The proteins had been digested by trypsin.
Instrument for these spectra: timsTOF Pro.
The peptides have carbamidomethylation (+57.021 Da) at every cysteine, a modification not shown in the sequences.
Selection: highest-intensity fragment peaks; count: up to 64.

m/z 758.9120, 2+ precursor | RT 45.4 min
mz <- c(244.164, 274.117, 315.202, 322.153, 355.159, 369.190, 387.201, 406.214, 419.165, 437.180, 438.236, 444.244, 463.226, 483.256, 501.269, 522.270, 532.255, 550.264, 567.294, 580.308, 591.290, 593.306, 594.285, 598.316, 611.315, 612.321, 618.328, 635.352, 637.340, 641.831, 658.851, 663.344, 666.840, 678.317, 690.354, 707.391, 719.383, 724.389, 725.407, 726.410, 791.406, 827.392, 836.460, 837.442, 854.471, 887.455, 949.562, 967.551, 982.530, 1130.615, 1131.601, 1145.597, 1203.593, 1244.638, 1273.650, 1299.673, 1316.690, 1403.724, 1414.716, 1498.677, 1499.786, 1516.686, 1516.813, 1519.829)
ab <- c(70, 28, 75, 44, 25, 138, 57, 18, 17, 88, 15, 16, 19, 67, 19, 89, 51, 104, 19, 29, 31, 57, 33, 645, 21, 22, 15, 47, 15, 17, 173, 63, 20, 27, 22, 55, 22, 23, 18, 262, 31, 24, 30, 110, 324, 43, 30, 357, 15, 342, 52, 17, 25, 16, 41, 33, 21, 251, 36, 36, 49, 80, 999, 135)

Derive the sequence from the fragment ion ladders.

From precursor m/z 758.9120 and charge 2+, the neutral mass comes to 1515.809 Da.

y series read C-terminus first; origin at water plus a proton (19.018):
y2 244.164: +225.146 = a gap (could be K + P, in either order)
y3 315.202: +71.038 = A
y4 444.244: +129.042 = E
y5 501.269: +57.025 = G
y6 598.316: +97.047 = P
y7 726.410: +128.094 = K
y8 854.471: +128.061 = Q
y9 967.551: +113.080 = L/I
y10 1130.615: +163.064 = Y
y11 1316.690: +186.075 = W
y12 1403.724: +87.034 = S
Remainder from the last y ion to MH+: 113.09 = L/I

b series, reading in from the N-terminus, initial value a proton (1.007):
b? 387.201: +386.194 = an unresolved gap
b? 550.264: +163.063 = Y
b? 663.344: +113.080 = L/I
b? 791.406: +128.062 = Q
b? 1273.650: +482.244 = an unresolved gap
Delta mass, final b ion to full peptide (MH+ minus water): 225.16 = a gap (could be K + P, in either order)

Combined: LSWYLQKPGEA(225.146 Da). These steps give only the mass of each gap. Read L as L or I.

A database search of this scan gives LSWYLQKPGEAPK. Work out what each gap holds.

- PK: calculated 225.148, observed 225.146
Peptide mass: 1515.809 Da (calculated).

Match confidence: confident
Annotation: y2 244.164, internal SW 274.117, y3 315.202, internal PGEA 355.159, b3-H2O 369.190, b3 387.201, internal SWY 437.180, y4 444.244, y5-H2O 483.256, y5 501.269, a4 522.270, b4-H2O 532.255, b4 550.264, y6-H2O 580.308, internal WYLQ 591.290, y6 598.316, a5 635.352, y11 2+ 658.851, b5 663.344, y7 726.410, b6 791.406, y8-H2O 836.460, y8-NH3 837.442, y8 854.471, y9 967.551, y10 1130.615, b11 1273.650, y11-NH3 1299.673, y11 1316.690, y12 1403.724, prec 1516.813